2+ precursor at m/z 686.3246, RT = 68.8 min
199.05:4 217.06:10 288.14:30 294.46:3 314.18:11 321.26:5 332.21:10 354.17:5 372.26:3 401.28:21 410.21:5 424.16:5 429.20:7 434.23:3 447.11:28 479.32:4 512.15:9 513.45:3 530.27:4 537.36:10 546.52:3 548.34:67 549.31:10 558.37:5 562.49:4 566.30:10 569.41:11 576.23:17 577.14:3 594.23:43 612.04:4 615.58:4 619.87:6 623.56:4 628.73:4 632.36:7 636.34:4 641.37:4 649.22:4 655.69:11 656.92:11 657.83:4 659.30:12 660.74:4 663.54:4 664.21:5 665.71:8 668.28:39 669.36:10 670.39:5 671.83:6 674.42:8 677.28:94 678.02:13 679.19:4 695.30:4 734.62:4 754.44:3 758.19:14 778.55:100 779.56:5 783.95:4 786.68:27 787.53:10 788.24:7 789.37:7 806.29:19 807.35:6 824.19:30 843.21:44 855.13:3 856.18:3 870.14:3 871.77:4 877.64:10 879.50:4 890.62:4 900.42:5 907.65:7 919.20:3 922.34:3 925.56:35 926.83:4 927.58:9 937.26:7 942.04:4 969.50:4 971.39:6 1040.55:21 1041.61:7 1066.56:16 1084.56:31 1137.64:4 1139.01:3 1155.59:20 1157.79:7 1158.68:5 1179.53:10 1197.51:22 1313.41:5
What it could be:
1. DTDDFTEFLLR - 0.99
Modifications: none | Formula: C61H90N14O22 | Calculated monoisotopic mass: 1370.6354 Da | Share of listed intensity explained: 51% | Cleavages seen: 9 of 10 | Protein: Methyltransferase domain-containing protein (Tb10.70.5080, Q38BY6) | Protein positions: 138-148 | Taxon: Trypanosoma brucei | Precursor neutral mass: 1370.635 Da
Identified fragments:
b2-H2O 199.05
b2 217.06
y2 288.14
b3-H2O 314.18
b3 332.21
y3 401.28
b4-H2O 429.20
b4 447.11
y4 548.34
y4 isotope 549.31
y9-H2O 2+ 569.41
b5-H2O 576.23
b5-H2O isotope 577.14
b5 594.23
y5-H2O 659.30
b6 695.30
y6 778.55
y6 isotope 779.56
b7-H2O 806.29
b7-H2O isotope 807.35
b7 824.19
y7 925.56
b8 971.39
y8 1040.55
y8 isotope 1041.61
b9 1084.56
y9-H2O 1137.64
y9 1155.59
b10-H2O 1179.53
b10 1197.51

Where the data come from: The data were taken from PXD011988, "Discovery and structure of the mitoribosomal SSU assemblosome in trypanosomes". Species sampled: Trypanosoma brucei brucei TREU927. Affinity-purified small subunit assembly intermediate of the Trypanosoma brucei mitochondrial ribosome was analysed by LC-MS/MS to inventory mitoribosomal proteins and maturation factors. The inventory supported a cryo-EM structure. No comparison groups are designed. Experimental condition: strain: TREU927; material: affinity-purified mitoribosomal small subunit assembly intermediate. The digest was prepared with trypsin. Instrument of acquisition: LTQ Orbitrap Elite. Fragment m/z values are accurate only to about 0.5.